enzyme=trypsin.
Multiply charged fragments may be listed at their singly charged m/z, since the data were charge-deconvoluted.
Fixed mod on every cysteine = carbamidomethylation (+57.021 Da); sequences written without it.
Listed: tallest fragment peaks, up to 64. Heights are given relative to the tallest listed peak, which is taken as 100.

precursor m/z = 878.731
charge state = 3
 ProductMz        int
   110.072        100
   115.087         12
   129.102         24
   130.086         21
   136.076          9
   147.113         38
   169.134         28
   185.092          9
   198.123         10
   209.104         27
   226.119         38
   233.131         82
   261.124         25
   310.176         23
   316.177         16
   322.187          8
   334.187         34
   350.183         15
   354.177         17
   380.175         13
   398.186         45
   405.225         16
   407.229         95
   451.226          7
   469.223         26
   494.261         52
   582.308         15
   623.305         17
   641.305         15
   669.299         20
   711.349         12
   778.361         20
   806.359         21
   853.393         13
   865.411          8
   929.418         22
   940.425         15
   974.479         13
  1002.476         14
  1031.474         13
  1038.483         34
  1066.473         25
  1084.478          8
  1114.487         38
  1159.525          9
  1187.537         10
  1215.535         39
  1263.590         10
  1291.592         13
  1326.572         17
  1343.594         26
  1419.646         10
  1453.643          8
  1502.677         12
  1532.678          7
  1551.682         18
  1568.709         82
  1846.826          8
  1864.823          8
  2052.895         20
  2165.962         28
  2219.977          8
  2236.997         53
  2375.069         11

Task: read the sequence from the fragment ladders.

The precursor at m/z 878.731, charge 3+, has a neutral mass of 2633.171 Da.

y series from the C-terminal end, starting value H2O + H+ (19.018):
y1 147.113: +128.095 = K
y2 310.176: +163.063 = Y
y3 407.229: +97.053 = P
y4 494.261: +87.032 = S
y5 623.305: +129.044 = E
y7 853.393: +230.088 = maybe E + T; order not shown
y8 940.425: +87.032 = S
y10 1114.487: +174.062 = maybe S + S
y11 1215.535: +101.048 = T
y12 1343.594: +128.059 = Q
y14 1568.709: +225.115 = maybe P + Q; order not shown
y? 2052.895: +484.186 = a gap, left open
y? 2165.962: +113.067 = L/I
y? 2236.997: +71.035 = A
Difference between MH+ and the last y ion: 397.18 = a gap, left open

Reading the b ions from the N-terminus, with a proton (1.007) as the start:
b2 261.124: +260.117 = maybe L/I + M(+15.99), or P + Y; order not shown
b3 398.186: +137.062 = H
b4 469.223: +71.037 = A
b5 582.308: +113.085 = L/I
b6 711.349: +129.041 = E
b? 929.418: +218.069 = maybe A + M(+15.99), or M + S; order not shown
b? 1066.473: +137.055 = H
b? 1291.592: +225.119 = maybe P + Q; order not shown
b? 1419.646: +128.054 = Q

Partial sequence: <gap 260.117>HALE<gap 218.069>H<gap 225.119>QT<gap 174.062>S<gap 230.088>ESPYK. L stands for leucine or isoleucine, which have the same mass.

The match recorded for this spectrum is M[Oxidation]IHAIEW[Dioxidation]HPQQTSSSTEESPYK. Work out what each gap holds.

M[Oxidation]I weighs 260.119, for the gap of 260.117.
W[Dioxidation] weighs 218.069, for the gap of 218.069.
PQ weighs 225.111, for the gap of 225.119.
SS weighs 174.064, for the gap of 174.062.
TE weighs 230.090, for the gap of 230.088.
Calculated mass 2633.170 Da; observed 2633.171 Da.

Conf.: 90%
Ion assignments: 110.072 -> imm. H, 129.102 -> y1-H2O, 130.086 -> y1-NH3, 136.076 -> imm. Y, 147.113 -> y1, 185.092 -> SP internal, 198.123 -> PQ-CO internal, 209.104 -> HA internal, 226.119 -> PQ internal, 233.131 -> a2, 261.124 -> b2, 310.176 -> y2, 322.187 -> IHA internal, 334.187 -> b3-CH4SO, 354.177 -> PQQ internal, 380.175 -> b3-H2O, 398.186 -> b3, 405.225 -> b4-CH4SO, 407.229 -> y3, 469.223 -> b4, 494.261 -> y4, 582.308 -> b5, 623.305 -> y5, 711.349 -> b6, 853.393 -> y7, 929.418 -> b7, 940.425 -> y8, 1002.476 -> b8-CH4SO, 1038.483 -> a8, 1066.473 -> b8, 1114.487 -> y10, 1187.537 -> y20(2+), 1215.535 -> y11, 1263.590 -> a10, 1291.592 -> b10, 1326.572 -> y12-NH3, 1343.594 -> y12, 1419.646 -> b11, 1453.643 -> y13-H2O, 1502.677 -> b12-H2O, 1551.682 -> y14-NH3, 1568.709 -> y14, 1864.823 -> b16-H2O, 2052.895 -> y17, 2165.962 -> y18, 2219.977 -> y19-NH3, 2236.997 -> y19